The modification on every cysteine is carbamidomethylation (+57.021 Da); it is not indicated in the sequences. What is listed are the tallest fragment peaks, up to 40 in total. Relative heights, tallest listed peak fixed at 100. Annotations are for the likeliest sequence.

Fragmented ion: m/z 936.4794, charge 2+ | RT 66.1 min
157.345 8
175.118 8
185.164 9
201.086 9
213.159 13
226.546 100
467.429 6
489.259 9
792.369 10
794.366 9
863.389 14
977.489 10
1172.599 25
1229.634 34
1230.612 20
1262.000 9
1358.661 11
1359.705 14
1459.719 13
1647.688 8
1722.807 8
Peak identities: 1229.634 = y11; 1172.599 = y10; 863.389 = y7; 213.159 = b2; 1459.719 = y13; 1358.661 = y12; 792.369 = y6; 185.164 = a2; 489.259 = y3; 201.086 = internal AE; 175.118 = y1
Plausible peptides:
#1 VLAETEGPVIATSDWQR 0.99
Elemental formula: C82H130N22O28
Monoisotopic mass: 1870.9425 Da
Bonds covered: 9 of 16
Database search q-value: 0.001

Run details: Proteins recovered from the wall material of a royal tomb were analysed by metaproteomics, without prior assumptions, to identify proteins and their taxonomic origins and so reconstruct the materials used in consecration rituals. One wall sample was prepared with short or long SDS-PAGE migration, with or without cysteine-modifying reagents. Conditions of this sample: material: tomb wall material. The digest was prepared with trypsin. Mass spectrometer: Orbitrap Exploris 480. Fragmentation method: HCD.